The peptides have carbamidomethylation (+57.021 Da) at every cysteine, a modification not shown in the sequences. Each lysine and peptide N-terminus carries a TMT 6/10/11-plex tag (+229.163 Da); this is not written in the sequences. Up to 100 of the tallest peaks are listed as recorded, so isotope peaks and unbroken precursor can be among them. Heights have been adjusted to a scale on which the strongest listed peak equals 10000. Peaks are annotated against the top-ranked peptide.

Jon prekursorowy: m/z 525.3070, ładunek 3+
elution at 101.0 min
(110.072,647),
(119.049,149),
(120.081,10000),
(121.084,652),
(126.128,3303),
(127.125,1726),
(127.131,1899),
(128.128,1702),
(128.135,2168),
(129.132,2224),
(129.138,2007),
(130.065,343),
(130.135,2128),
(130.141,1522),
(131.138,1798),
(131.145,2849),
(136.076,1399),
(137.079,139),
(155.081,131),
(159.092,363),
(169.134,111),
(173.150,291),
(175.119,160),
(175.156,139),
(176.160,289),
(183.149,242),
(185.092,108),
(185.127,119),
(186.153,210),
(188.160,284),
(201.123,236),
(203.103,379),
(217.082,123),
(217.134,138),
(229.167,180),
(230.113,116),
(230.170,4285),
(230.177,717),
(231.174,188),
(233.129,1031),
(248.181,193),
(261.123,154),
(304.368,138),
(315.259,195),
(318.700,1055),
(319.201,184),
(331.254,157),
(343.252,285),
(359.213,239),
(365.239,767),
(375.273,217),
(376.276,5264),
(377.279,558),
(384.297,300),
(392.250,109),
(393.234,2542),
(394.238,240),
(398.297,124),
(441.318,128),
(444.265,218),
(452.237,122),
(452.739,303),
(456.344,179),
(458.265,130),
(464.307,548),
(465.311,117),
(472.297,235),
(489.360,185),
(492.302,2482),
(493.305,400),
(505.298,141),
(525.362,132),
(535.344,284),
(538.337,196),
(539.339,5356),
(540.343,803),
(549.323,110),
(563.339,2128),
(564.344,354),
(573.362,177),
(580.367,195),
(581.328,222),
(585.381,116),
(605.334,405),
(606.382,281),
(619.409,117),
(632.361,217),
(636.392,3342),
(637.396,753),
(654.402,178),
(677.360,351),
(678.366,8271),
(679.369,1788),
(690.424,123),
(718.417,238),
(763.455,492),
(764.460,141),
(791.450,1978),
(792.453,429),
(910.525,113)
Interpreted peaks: 120.081 immonium F, 121.084 immonium F 13C, 126.128 reporter ion, 127.125 reporter ion, 127.131 reporter ion, 128.128 reporter ion, 128.135 reporter ion, 129.132 reporter ion, 129.138 reporter ion, 130.135 reporter ion, 130.141 reporter ion, 131.138 reporter ion, 131.145 reporter ion, 136.076 immonium Y, 137.079 immonium Y 13C, 230.170 cleaved tag, 231.174 cleaved tag 13C, 233.129 internal PY-CO, 261.123 internal PY, 318.700 y3 2+, 319.201 y3 2+ 13C, 365.239 a1, 376.276 y1, 377.279 y1 13C, 393.234 b1, 394.238 b1 13C, 464.307 a2, 465.311 a2 13C, 492.302 b2, 493.305 b2 13C, 535.344 a3, 539.339 y2, 540.343 y2 13C, 563.339 b3, 564.344 b3 13C, 636.392 y3, 637.396 y3 13C, 678.366 b4, 679.369 b4 13C, 763.455 a5, 764.460 a5 13C, 791.450 b5, 792.453 b5 13C
Rank 1: YVAN(+0.98)LFPYK (0.50); else YVAN(+0.98)IFPYK (0.50)

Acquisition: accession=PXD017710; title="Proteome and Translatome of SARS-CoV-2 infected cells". Sample from Homo sapiens. Peptides were produced with trypsin as the protease. Instrument: Q Exactive HF (fragmentation by HCD).